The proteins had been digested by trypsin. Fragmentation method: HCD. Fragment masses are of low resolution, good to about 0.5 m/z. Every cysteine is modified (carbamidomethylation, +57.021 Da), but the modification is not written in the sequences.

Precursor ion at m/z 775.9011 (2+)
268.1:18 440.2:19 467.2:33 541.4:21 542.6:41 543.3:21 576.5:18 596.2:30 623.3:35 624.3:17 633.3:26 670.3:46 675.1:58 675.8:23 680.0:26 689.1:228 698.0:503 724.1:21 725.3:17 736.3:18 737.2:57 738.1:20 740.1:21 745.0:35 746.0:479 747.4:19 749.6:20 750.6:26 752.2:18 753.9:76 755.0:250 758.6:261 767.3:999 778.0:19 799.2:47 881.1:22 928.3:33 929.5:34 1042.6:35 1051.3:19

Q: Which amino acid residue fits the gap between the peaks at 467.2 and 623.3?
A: Delta = 156.1; match: arginine (R) (residue mass 156.1).

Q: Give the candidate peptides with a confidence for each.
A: RGLITEEERYER - 0.99

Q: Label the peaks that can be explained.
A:
y11 2+ 698.0
b11 2+ or y11-H2O 2+ 689.1
b7 799.2
b6 670.3
y4 623.3
b8 928.3
y3 467.2
y6 881.1
b5 541.4
y5 752.2
y4 isotope 624.3

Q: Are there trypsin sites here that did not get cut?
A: Count: 2. Location: after R1 and R9.

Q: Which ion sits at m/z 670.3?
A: Identity of m/z 670.3: b6 - the first 6 residues (RGLITE), charge 1+.